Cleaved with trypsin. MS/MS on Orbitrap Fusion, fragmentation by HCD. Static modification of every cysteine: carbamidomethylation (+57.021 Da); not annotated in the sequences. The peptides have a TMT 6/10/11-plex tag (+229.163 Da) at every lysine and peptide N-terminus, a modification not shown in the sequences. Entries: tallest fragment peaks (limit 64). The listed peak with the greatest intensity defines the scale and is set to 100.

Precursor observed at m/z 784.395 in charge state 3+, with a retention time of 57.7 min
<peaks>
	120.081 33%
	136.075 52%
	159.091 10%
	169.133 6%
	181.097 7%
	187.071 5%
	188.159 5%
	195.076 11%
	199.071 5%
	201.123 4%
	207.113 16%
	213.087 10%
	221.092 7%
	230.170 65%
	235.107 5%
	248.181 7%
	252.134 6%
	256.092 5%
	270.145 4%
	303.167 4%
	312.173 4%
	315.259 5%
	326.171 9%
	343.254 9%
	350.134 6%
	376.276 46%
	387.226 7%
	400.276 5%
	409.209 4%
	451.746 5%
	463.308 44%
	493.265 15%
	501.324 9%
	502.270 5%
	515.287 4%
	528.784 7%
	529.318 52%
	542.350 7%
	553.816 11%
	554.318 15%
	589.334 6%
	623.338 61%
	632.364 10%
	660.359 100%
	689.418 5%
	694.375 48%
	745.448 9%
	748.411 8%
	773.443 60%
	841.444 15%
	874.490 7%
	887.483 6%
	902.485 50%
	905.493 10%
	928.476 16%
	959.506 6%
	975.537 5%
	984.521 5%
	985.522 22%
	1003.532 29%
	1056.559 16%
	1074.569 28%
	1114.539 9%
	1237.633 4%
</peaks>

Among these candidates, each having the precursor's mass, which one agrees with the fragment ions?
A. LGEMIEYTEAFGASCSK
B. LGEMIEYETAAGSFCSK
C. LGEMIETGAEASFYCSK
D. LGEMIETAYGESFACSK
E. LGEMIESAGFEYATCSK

D
Matches (b and y ions) = 10 for A, 10 for B, 11 for C, 17 for D and 10 for E.

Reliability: 0.99
Ion assignments: y1 376.28, y2 463.31, y3 623.34, y3^2+ 312.17, y4 694.38, y5 841.44, y6 928.48, y8 1114.54, b1 343.25, b2 400.28, b3 529.32, b4 660.36, b5 773.44, b6 902.49, b7 1003.53, b8 1074.57, b9 1237.63, y3-18^2+ 303.17, b7-18 985.52, b8-18 1056.56, a1 315.26, a3 501.32, a4 632.36, a5 745.45, a6 874.49, a7 975.54, internal-GE 187.07, internal-AY-28 207.11, internal-YG 221.09, internal-AY 235.11, internal-YGE 350.13, immonium F 120.08, immonium Y 136.08, cleaved tag 230.17